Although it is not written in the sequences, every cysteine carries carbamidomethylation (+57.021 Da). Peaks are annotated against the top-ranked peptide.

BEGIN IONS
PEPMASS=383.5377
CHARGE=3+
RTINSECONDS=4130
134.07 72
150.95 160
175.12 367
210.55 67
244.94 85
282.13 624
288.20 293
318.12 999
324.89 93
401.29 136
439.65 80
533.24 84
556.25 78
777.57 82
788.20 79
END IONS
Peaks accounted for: y1 at 175.12, y2 at 288.20, y3 at 401.29
Peptide call: QEM[Oxidation]ETILLR (prob. 0.90)
Calculated mass: 1147.5907 Da
Precursor mass error: +0.5 ppm
Intensity explained: 24%
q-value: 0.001
From protein: Progesterone-induced-blocking factor 1 (PIBF1, Q8WXW3)
Neutral mass: 1147.591 Da
Residues whose order the peaks leave open: Q1-I6

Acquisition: Species: Homo sapiens. Recorded for this sample: run type: fraction series; material: kidney cortex biopsy, pooled; fraction: gel slice 02. Digestion of the proteins employed trypsin. The mass spectrometer used for acquisition was Q Exactive HF.